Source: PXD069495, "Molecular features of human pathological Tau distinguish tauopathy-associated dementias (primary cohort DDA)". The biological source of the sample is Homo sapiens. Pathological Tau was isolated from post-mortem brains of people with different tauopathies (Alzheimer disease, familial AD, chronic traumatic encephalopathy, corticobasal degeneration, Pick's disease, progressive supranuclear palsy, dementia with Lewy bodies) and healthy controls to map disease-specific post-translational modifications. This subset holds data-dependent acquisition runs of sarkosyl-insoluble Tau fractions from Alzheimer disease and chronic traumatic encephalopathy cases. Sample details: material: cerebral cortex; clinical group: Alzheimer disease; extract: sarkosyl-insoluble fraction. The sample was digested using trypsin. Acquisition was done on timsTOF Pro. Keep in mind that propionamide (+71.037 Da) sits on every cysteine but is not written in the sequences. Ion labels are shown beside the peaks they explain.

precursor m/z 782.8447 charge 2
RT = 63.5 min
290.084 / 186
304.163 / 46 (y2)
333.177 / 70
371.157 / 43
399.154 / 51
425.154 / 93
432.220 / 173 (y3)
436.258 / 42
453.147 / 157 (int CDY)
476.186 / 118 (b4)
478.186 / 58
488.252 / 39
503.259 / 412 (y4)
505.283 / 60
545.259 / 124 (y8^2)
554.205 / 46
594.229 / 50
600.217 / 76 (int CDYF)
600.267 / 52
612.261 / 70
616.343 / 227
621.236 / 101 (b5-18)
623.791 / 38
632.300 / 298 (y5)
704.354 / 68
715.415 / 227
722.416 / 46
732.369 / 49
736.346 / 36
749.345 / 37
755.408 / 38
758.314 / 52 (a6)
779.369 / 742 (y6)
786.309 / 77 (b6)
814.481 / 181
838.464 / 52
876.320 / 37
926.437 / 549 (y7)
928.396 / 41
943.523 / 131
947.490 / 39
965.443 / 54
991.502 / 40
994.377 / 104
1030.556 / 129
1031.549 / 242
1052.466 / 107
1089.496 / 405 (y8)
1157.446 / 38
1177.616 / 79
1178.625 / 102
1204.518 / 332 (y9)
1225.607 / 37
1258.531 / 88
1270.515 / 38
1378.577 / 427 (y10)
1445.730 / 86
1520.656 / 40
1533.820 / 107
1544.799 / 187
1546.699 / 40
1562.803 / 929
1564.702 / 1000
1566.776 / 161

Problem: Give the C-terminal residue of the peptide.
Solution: Arginine (R).

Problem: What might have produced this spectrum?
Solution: SVCDYFFEAQER
Chance of being right: 99%

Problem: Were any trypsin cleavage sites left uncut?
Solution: No, none.

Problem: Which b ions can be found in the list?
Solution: b4 and b6.